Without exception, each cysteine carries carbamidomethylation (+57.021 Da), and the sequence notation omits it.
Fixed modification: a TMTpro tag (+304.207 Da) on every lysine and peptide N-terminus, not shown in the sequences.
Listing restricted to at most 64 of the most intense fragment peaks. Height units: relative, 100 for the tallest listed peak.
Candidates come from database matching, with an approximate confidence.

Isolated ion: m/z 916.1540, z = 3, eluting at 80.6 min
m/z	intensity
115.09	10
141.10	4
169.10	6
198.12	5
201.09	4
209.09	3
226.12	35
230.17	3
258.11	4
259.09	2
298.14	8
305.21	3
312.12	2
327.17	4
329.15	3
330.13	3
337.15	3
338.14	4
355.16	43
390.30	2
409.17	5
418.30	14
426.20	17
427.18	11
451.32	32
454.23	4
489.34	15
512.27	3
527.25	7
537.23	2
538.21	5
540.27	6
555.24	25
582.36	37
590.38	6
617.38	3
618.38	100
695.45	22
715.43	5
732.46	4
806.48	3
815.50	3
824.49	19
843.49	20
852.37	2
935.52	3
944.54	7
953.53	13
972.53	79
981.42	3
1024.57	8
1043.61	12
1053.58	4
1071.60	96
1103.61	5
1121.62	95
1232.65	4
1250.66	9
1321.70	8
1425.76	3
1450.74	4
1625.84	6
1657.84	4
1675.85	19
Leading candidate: LAEPQEVPQEAEPAEELMK
Chance of being right: 0.99
Chemical formula: C108[13C]14H198N24[15N]4O40S; Error: +0.4 ppm; Matched intensity: 94%; Bonds covered: 17 of 18; From protein: A-kinase anchor protein 12 (Akap12, Q5QD51); Residues: 433-451; Taxon: Rattus norvegicus; Neutral mass: 2745.440 Da; Stretches of unproven order: P8-Q9
Explained peaks: internal PA-CO (141.10) | internal PA (169.10) | internal PQ-CO (198.12) | internal AE (201.09) | internal PQ (226.12) | internal QE (258.11) | internal EE (259.09) | internal AEP (298.14) | tag ion (305.21) | internal EAE-H2O (312.12) | internal QEA (329.15) | internal EAE (330.13) | internal EPQ-H2O (337.15) | internal EPQ (355.16) | a_1 (390.30) | b_1 (418.30) | internal AEPQ (426.20) | internal EAEP (427.18) | y_1 (451.32) | internal PQEV (454.23) | b_2 (489.34) | internal PAEEL (540.27) | internal PQEAE (555.24) | y_2 (582.36) | a_3 (590.38) | b_3 (618.38) | y_3 (695.45) | b_4 (715.43) | y_4-H2O (806.48) | a_5 (815.50) | y_4 (824.49) | b_5 (843.49) | y_5-H2O (935.52) | a_6 (944.54) | y_5 (953.53) | b_6 (972.53) | y_6 (1024.57) | a_7 (1043.61) | b_7-H2O (1053.58) | b_7 (1071.60) | y_7-H2O (1103.61) | y_7 (1121.62) | y_8-H2O (1232.65) | y_8 (1250.66) | y_9 (1321.70) | b_10 (1425.76) | y_10 (1450.74) | b_12 (1625.84) | y_12-H2O (1657.84) | y_12 (1675.85)

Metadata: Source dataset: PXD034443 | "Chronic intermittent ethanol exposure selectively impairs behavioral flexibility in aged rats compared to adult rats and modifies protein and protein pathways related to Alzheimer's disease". The sample was obtained from Rattus norvegicus. Enzyme: trypsin. Mass spectrometer used: Q Exactive HF.